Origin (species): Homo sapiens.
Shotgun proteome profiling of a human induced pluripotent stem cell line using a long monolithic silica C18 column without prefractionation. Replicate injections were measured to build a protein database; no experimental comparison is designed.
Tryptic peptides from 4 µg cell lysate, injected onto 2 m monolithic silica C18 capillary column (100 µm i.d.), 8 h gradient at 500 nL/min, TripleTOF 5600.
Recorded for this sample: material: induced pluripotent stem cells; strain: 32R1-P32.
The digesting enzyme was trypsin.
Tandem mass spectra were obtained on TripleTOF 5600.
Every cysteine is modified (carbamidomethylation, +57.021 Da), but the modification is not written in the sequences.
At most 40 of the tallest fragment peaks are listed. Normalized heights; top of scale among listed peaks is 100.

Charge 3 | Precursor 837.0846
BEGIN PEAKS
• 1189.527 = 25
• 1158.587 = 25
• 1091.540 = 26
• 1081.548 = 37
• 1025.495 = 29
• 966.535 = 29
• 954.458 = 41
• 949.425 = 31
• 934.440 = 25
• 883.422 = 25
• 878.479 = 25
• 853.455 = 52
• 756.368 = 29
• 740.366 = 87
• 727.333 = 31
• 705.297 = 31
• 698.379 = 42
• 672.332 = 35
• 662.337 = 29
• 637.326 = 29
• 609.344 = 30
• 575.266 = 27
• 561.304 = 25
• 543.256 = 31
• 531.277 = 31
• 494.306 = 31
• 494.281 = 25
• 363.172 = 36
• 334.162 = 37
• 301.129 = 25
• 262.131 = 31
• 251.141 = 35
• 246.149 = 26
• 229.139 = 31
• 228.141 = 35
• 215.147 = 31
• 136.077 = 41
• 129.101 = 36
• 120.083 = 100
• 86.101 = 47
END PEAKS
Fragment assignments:
  740.366 y6
  853.455 y7 +L
  966.535 y8 +L
  561.304 b5
  129.101 y1-H2O
  120.083 immonium F
  136.077 immonium Y
Candidate: VQYGIFPDNFTFNLLMDSFIK (90%)
Mass error: -3.2 ppm | Cleavages seen: 4 of 20 | Protein: Small ribosomal subunit protein mS27 (MRPS27, Q92552) | Protein positions: 133-153 | Species: Homo sapiens | Stretches of unproven order: V1-I5, F6-N13, M16-K21